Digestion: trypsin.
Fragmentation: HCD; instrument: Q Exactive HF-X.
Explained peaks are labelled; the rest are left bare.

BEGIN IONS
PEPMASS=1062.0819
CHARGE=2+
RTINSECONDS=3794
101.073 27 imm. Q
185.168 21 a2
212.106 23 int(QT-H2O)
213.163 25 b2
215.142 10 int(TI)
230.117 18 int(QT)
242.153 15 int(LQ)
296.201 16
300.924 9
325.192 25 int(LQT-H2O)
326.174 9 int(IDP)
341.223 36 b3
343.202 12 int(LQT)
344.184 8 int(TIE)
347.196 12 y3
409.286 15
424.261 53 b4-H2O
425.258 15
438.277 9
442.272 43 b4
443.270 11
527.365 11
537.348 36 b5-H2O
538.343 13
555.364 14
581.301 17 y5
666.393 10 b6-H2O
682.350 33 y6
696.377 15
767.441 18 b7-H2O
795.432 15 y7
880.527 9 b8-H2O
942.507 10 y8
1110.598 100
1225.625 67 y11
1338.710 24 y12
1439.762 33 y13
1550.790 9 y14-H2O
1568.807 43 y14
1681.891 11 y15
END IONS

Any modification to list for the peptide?
No reportable modification.

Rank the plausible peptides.
VLQTIETIDPAFITSFAEK
Certainty: 99%

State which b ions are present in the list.
b2, b3 and b4.

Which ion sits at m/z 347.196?
m/z: 347.196 | Ion: y3 | Description: the last 3 residues (AEK), charge 1+

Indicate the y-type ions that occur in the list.
y3, y5, y6, y7, y8, y11, y12, y13, y14 and y15.

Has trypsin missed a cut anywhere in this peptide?
No.